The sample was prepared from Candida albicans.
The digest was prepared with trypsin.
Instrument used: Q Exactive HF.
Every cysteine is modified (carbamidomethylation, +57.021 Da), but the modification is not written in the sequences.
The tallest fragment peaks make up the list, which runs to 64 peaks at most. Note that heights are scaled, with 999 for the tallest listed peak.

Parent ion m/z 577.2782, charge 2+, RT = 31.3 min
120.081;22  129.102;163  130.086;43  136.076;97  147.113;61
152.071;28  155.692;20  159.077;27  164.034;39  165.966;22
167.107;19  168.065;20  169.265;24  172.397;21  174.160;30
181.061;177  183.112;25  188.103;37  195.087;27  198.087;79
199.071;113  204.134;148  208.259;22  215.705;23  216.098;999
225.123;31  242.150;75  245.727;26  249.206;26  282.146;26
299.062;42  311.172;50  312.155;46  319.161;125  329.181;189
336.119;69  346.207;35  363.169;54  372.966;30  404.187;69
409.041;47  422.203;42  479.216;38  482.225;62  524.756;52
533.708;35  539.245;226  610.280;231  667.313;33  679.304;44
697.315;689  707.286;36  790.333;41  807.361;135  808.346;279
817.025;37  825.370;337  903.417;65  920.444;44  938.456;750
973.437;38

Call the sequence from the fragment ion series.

Given a precursor m/z of 577.2782 and a charge of 2+, the neutral mass equals 1152.542 Da.

The y ions, taken from the C-terminus, build up from water plus a proton (19.018):
y1 147.113: +128.095 = K
y2 204.134: +57.021 = G
y3 319.161: +115.027 = tentatively D
y4 482.225: +163.064 = Y
y5 539.245: +57.020 = G
y6 610.280: +71.035 = A
y7 697.315: +87.035 = S
y8 825.370: +128.055 = Q
y9 938.456: +113.086 = L/I
Last y ion to whole peptide (MH+): 215.09 = perhaps N + T, or Q + S (order unknown)

The b-ion series, read from the N-terminus, with a start of 1.007 (one proton):
b2 216.098: +215.091 = perhaps N + T, or Q + S (order unknown)
b3 329.181: +113.083 = L/I

Sequence with mass gaps: [215.091]LQSAGY[115.027]GK. Each L may be isoleucine.

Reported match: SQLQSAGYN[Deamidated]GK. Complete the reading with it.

215.091 = SQ (calculated 215.091)
115.027 = N[Deamidated] (calculated 115.027)
Peptide mass: 1152.541 Da (calculated).

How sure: 99%
Interpreted peaks:
- y1-H2O, 129.102
- y1-NH3, 130.086
- immonium Y, 136.076
- y1, 147.113
- int(SA), 159.077
- a2, 188.103
- b2-H2O, 198.087
- b2-NH3, 199.071
- y2, 204.134
- b2, 216.098
- int(QL), 242.150
- b3-H2O, 311.172
- b3-NH3, 312.155
- y3, 319.161
- b3, 329.181
- int(GYN[Deamidated]), 336.119
- y8-H2O++, 404.187
- y4, 482.225
- y10-H2O++, 524.756
- y5, 539.245
- y6, 610.280
- y7-H2O, 679.304
- y7, 697.315
- y8-H2O, 807.361
- y8-NH3, 808.346
- y8, 825.370
- y9-H2O, 920.444
- y9, 938.456